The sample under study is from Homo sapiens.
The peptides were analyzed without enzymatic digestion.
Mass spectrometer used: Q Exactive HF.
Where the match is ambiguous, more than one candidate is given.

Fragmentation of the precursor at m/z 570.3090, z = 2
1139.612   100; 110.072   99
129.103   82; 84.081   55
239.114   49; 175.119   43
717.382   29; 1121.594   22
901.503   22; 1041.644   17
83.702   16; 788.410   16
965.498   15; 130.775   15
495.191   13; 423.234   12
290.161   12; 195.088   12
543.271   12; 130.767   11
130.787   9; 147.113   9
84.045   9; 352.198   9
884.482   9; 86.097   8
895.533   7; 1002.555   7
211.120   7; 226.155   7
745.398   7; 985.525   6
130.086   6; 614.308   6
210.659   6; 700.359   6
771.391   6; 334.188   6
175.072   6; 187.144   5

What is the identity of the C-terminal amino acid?
Arginine [R].

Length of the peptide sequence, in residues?
10 residues in total.

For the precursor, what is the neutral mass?
1138.603 Da, found by subtracting 1.00728 from the m/z and multiplying the difference by 2.

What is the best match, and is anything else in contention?
HTIAPMGTRR
Certainty: 0.99

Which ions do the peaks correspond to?
y1 175.119
y6 717.382
y8 901.503
y9 1002.555
b2 239.114
b3 352.198
b4 423.234
b9 965.498
y6-NH3 700.359
y7-NH3 771.391
y8-NH3 884.482
y9-NH3 985.525
b3-H2O 334.188
a2 211.120
precursor 1139.612
internal PMGTR 543.271
immonium L/I 86.097
immonium H 110.072

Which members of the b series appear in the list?
b2, b3, b4 and b9.

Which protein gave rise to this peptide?
Kelch-like protein 20 (KLHL20, Q9Y2M5), residues 488 to 497.

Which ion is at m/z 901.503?
At m/z 901.503 the ion is y8, which denotes the last 8 residues (IAPMGTRR), charge 1+.

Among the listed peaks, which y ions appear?
y1, y6, y8 and y9.